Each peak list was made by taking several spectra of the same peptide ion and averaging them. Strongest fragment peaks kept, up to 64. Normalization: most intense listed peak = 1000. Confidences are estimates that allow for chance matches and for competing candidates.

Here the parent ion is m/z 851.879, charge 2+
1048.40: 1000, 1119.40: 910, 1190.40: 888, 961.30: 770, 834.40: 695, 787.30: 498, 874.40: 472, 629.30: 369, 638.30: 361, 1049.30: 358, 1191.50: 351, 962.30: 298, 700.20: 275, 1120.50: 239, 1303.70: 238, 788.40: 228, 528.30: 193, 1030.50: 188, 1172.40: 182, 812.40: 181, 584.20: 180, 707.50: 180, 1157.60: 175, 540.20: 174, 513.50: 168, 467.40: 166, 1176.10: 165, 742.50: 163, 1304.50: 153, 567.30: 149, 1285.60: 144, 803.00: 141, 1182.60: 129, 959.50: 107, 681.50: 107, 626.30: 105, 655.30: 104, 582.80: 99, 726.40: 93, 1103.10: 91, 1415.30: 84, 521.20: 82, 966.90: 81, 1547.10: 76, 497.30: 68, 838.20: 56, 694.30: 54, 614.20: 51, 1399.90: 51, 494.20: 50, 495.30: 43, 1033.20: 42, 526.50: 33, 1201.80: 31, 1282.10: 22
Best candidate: VGNEIAASSSSATEENH
Confidence in the match: confident
Matched intensity: 71%; Backbone bonds with an ion: 10 of 16; Species: Schizosaccharomyces pombe; Residues the ladder does not order: V1-E4, E14-H17
Marked peaks:
m/z 1048.40: y10
m/z 1119.40: y11
m/z 1190.40: y12
m/z 961.30: y9
m/z 787.30: y7
m/z 874.40: y8
m/z 629.30: y5
m/z 638.30: b7-NH3
m/z 1049.30: y10 iso1
m/z 1191.50: y12 iso1
m/z 962.30: y9 iso1
m/z 700.20: y6
m/z 1120.50: y11 iso1
m/z 1303.70: y13
m/z 788.40: y7 iso1
m/z 528.30: y4
m/z 1172.40: y12-H2O
m/z 812.40: b9-NH3
m/z 584.20: b6
m/z 1157.60: b13-H2O
m/z 742.50: b8
m/z 567.30: b6-NH3
m/z 1285.60: y13-H2O
m/z 655.30: b7

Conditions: This sample is of Schizosaccharomyces pombe origin. The data were collected using CID fragmentation. MS2 resolution: low (0.5 m/z tolerance).